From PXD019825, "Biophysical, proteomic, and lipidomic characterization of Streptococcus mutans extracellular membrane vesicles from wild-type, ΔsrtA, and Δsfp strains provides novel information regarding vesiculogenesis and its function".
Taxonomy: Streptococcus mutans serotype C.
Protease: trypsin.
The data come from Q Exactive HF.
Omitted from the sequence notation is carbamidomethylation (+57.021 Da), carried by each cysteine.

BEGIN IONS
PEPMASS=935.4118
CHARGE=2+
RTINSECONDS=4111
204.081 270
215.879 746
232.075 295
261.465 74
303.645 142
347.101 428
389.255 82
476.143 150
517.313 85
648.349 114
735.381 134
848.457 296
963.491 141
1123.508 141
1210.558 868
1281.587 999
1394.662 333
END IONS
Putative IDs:
#1 CADELASCDLSMQTIR: 99%
Mods: only the fixed ones; Explained intensity: 82%; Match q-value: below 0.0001; Protein: GTP pyrophosphokinase family protein (IGS65_003565, A0AAX1K446); Taxon: Streptococcus mutans
What each peak is: y11 (1281.587) | y10 (1210.558) | b3 (347.101) | y12 (1394.662) | y7 (848.457) | b2 (232.075) | a2 (204.081) | b4 (476.143) | y8 (963.491) | y9 (1123.508) | y6 (735.381) | y5 (648.349) | y4 (517.313) | y3 (389.255)